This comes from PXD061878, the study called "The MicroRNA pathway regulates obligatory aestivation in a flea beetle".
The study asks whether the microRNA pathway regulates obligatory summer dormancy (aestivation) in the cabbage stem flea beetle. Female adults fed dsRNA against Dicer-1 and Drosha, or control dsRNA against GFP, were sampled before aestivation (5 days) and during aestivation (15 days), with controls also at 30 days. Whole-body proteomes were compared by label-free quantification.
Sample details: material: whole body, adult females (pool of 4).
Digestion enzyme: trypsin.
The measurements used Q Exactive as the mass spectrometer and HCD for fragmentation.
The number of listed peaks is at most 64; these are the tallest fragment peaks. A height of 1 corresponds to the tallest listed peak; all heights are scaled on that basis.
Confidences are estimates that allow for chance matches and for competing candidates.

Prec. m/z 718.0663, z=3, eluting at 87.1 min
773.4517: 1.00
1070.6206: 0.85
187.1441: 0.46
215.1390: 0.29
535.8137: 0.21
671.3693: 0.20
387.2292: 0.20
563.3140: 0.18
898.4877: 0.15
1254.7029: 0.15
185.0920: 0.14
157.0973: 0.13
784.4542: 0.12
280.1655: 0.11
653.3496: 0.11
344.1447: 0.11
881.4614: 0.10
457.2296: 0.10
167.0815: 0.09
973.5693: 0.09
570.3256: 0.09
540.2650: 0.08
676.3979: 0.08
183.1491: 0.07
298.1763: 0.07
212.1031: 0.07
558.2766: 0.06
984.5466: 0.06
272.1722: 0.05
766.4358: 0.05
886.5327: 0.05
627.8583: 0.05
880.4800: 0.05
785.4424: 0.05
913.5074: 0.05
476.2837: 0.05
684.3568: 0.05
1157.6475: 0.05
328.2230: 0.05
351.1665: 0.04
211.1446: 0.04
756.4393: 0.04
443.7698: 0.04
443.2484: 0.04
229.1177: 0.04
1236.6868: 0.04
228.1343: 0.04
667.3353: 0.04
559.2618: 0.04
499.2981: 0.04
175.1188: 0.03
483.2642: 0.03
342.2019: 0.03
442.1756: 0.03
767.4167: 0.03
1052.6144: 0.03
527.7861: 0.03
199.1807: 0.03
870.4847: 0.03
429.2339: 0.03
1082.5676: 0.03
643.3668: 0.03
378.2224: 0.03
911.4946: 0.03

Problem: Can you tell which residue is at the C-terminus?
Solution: That is arginine (R).

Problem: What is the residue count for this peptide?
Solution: 20 residues.

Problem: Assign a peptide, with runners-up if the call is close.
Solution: TLLDDLLNPSPSLPLSSITR
Estimated probability: 99%

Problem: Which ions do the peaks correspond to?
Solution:
- int(PS-CO), 157.0973
- int(PS-H2O), 167.0815
- y1, 175.1188
- int(LP-CO), 183.1491
- int(PS), 185.0920
- a2, 187.1441
- int(LP), 211.1446
- int(NP), 212.1031
- b2, 215.1390
- int(LN), 228.1343
- int(LD), 229.1177
- int(PSL-H2O), 280.1655
- int(PSL), 298.1763
- b3, 328.2230
- int(LLD), 342.2019
- int(LDD), 344.1447
- y7-H2O(2+), 378.2224
- y7(2+), 387.2292
- b4, 443.2484
- y8(2+), 443.7698
- int(LLDD), 457.2296
- y4, 476.2837
- y10(2+), 535.8137
- b5-H2O, 540.2650
- b5, 558.2766
- y5, 563.3140
- y11-H2O(2+), 570.3256
- y12(2+), 627.8583
- b6-H2O, 653.3496
- y6, 676.3979
- b7-H2O, 766.4358
- y7, 773.4517
- b8-H2O, 880.4800
- b8-NH3, 881.4614
- y8, 886.5327
- b8, 898.4877
- y9, 973.5693
- y10-H2O, 1052.6144
- y10, 1070.6206
- b10, 1082.5676
- y11, 1157.6475
- y12-H2O, 1236.6868
- y12, 1254.7029

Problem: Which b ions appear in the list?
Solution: b2, b3, b4, b5, b8 and b10.

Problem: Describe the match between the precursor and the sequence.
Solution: Theory gives m/z 718.0668; the error is then -0.8 ppm.

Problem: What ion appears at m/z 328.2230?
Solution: Peak m/z 328.2230 -> b3: the first 3 residues (TLL), charge 1+.